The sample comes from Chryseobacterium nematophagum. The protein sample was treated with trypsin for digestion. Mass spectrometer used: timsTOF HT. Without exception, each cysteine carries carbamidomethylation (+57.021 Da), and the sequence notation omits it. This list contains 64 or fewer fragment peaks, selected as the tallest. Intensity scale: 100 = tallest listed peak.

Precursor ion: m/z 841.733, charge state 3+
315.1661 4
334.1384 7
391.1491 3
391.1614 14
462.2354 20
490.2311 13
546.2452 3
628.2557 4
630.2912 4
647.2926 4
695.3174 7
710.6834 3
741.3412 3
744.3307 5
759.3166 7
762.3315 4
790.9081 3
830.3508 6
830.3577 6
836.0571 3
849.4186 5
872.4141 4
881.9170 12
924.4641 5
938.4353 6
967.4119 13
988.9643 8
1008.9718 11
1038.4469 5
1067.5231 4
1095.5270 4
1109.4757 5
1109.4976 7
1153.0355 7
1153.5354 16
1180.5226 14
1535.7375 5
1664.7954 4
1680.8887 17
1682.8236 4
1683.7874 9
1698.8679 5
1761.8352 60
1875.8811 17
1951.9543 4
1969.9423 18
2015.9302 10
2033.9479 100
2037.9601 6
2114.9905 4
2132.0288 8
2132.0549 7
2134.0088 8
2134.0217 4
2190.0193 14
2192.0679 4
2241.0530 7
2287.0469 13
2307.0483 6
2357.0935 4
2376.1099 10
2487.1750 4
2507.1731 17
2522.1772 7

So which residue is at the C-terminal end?
K (lysine).

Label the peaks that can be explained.
759.3166	y6+
830.3508	y7+
967.4119	y8+
1038.4469	y9+
1109.4976	y10+
1180.5226	y11+
1535.7375	y14+
1664.7954	y15+
1761.8352	y16+
1875.8811	y17+
938.4353	y17++
988.9643	y18++
2033.9479	y19+
2190.0193	y21+
1095.5270	y21++
1153.0355	y22++
2376.1099	y23+
334.1384	b3+
391.1614	b4+
490.2311	b5+
762.3315	b8+
695.3174	y6-CH4SO+
546.2452	y10-H2O++
872.4141	y16-H2O++
1969.9423	y19-CH4SO+
2015.9302	y19-H2O+
1008.9718	y19-NH3++
2114.9905	y20-H2O+
2241.0530	y22-CH4SO+
2287.0469	y22-H2O+
630.2912	b7-H2O+
744.3307	b8-H2O+
462.2354	a5+
836.0571	prec-NH3+++
315.1661	int GVGT
1153.5354	y22++ isotope

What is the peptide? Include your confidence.
1) FADGVGTNPEELLAAAHAGCFTM[+15.9949]K (0.99)

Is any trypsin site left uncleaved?
No, none.

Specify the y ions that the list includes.
y6, y7, y8, y9, y10, y11, y14, y15, y16, y17, y18, y19, y21, y22 and y23.

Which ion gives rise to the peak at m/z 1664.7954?
That peak, m/z 1664.7954, is y15+: the last 15 residues (EELLAAAHAGCFTMK), charge 1+.

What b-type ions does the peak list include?
b3, b4, b5 and b8.